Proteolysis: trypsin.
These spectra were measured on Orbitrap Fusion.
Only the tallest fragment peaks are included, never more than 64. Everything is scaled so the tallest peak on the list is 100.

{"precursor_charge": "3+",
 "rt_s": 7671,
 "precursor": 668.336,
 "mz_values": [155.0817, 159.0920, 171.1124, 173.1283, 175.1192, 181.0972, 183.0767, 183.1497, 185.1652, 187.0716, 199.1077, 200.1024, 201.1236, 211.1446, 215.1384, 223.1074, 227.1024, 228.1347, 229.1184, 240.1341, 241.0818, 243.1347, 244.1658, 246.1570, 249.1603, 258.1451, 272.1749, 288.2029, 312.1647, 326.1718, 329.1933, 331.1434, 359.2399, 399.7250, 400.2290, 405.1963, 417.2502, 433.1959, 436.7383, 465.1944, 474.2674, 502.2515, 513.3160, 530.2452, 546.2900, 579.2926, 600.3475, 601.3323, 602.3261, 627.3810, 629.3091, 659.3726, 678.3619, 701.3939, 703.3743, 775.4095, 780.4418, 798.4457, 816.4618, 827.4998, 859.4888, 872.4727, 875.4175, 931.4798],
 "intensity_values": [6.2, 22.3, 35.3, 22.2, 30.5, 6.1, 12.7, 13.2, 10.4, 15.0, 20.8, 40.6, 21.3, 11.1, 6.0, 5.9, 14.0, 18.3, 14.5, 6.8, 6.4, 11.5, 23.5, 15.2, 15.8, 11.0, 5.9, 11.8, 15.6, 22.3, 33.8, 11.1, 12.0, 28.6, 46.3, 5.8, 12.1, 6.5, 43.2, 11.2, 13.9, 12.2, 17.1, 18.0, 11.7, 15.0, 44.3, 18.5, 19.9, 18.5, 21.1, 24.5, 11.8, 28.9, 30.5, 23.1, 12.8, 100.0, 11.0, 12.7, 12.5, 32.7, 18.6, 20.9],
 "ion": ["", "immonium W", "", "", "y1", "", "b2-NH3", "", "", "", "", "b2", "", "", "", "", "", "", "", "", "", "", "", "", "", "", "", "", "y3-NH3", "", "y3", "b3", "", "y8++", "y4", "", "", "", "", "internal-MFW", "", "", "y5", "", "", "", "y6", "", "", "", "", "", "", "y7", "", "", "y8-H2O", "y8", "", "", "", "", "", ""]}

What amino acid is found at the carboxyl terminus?
Arginine, R.

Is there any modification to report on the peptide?
No reportable modification.

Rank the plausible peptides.
AQMFWLEEGLPTSLAPGR, 90%
Likely also present: LYDTYGFPLDLTQDALR (3+), giving y2 288.2029, y3 359.2399, y4 474.2674, y5 602.3261, y6 703.3743, y7 816.4618, y8 931.4798